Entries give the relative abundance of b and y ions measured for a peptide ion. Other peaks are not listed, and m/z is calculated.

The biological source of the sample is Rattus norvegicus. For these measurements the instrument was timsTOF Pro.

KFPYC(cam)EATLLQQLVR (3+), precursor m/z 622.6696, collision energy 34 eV
274.187  53 = y2,
387.271  100 = y3,
515.330  72 = y4,
536.287  61 = b4,
643.389  51 = y5,
696.317  44 = b5,
756.473  86 = y6,
796.911  88 = b13++,
825.360  69 = b6,
869.557  54 = y7,
896.397  38 = b7,
970.604  85 = y8,
997.445  39 = b8,
1041.641  58 = y9,
1110.529  24 = b9

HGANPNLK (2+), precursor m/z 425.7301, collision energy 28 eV
260.197  39 = y2,
266.125  41 = b3,
585.336  38 = y5,
591.263  100 = b6,
656.373  45 = y6,
704.347  35 = b7,
713.394  58 = y7

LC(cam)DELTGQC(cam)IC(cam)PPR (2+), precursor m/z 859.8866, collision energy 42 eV
369.224  57 = y3,
389.149  53 = b3,
518.192  52 = b4,
529.255  100 = y4,
631.276  30 = b5,
642.339  26 = y5,
789.345  15 = b7,
802.370  76 = y6,
917.403  26 = b8,
930.428  48 = y7,
987.450  57 = y8,
1088.498  36 = y9,
1201.582  39 = y10,
1350.549  6 = b11,
1445.651  18 = y12

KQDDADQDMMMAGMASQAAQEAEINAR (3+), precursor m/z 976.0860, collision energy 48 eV
473.283  85 = y4,
602.326  97 = y5,
690.765  79 = b12++,
745.357  41 = y14++,
801.337  71 = b7,
802.405  100 = y7,
930.464  53 = y8,
1001.501  33 = y9,
1047.405  53 = b9,
1072.538  45 = y10,
1200.597  30 = y11,
1287.629  43 = y12

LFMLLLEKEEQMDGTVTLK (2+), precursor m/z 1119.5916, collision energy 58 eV
260.197  44 = y2,
261.160  63 = b2,
361.245  100 = y3,
392.200  63 = b3,
505.284  48 = b4,
561.361  56 = y5,
618.368  50 = b5,
618.382  100 = y6,
731.452  61 = b6,
733.409  55 = y7,
860.495  23 = b7,
864.450  9 = y8,
988.590  31 = b8,
1117.633  49 = b9,
1121.551  47 = y10,
1246.675  32 = b10,
1250.593  47 = y11,
1374.734  22 = b11,
1620.815  9 = y14

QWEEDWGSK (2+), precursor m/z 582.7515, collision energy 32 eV
291.166  34 = y3,
315.145  50 = b2,
477.246  100 = y4,
573.230  66 = b4,
592.273  72 = y5,
688.257  30 = b5,
721.315  81 = y6,
850.358  61 = y7,
1036.437  20 = y8

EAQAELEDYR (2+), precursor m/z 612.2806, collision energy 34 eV
329.146  52 = b3,
338.182  92 = y2,
400.183  78 = b4,
453.209  69 = y3,
529.225  81 = b5,
582.252  90 = y4,
695.336  100 = y5,
824.378  56 = y6,
895.416  71 = y7,
1023.474  23 = y8

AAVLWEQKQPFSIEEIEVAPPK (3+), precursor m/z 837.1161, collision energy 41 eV
242.150  86 = b3,
244.166  62 = y2,
341.218  57 = y3,
355.234  42 = b4,
527.788  8 = b9++,
640.366  65 = y6,
649.848  33 = b11++,
670.356  27 = b6,
728.390  41 = y13++,
753.451  63 = y7,
798.414  14 = b7,
814.428  52 = b14++,
878.949  53 = b15++,
920.496  80 = y16++,
926.509  47 = b8,
1000.012  100 = b17++,
1049.546  44 = b18++,
1054.568  17 = b9,
1078.057  53 = y18++,
1085.065  47 = b19++,
1124.620  35 = y10,
1133.591  39 = b20++,
1134.599  44 = y19++,
1184.133  56 = y20++,
1211.652  17 = y11,
1219.652  59 = y21++,
1358.720  8 = y12

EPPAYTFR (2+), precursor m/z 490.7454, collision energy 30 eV
322.187  46 = y2,
423.235  77 = y3,
586.298  100 = y4,
657.336  48 = y5,
659.304  51 = b6,
754.388  44 = y6

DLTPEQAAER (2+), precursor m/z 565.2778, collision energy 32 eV
229.118  41 = b2,
330.166  28 = b3,
375.199  27 = y3,
446.236  36 = y4,
556.261  22 = b5,
574.294  24 = y5,
703.337  25 = y6,
800.390  100 = y7,
901.437  30 = y8

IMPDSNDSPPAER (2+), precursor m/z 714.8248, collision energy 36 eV
472.251  49 = y4,
544.244  100 = b5,
569.304  35 = y5,
771.363  43 = y7,
885.406  50 = y8,
1125.488  21 = b11,
1254.531  72 = b12

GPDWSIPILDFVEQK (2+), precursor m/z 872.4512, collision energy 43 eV
270.108  58 = b3,
404.214  24 = y3,
456.188  57 = b4,
503.282  100 = y4,
543.220  76 = b5,
650.351  47 = y5,
656.304  62 = b6,
753.357  74 = b7,
765.378  67 = y6,
866.441  60 = b8,
878.462  47 = y7,
991.546  46 = y8,
1088.599  82 = y9,
1201.683  36 = y10,
1288.715  44 = y11

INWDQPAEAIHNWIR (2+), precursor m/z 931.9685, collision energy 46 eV
228.134  39 = b2,
288.203  8 = y2,
414.214  16 = b3,
474.282  33 = y3,
529.241  29 = b4,
588.325  52 = y4,
657.299  100 = b5,
725.384  44 = y5,
754.352  23 = b6,
825.389  15 = b7,
838.468  25 = y6,
909.505  33 = y7,
954.432  11 = b8,
1025.469  10 = b9,
1038.548  15 = y8,
1109.585  5 = y9,
1138.553  12 = b10,
1206.638  60 = y10,
1275.612  18 = b11,
1334.696  8 = y11,
1449.723  10 = y12,
1575.734  8 = b13,
1688.818  16 = b14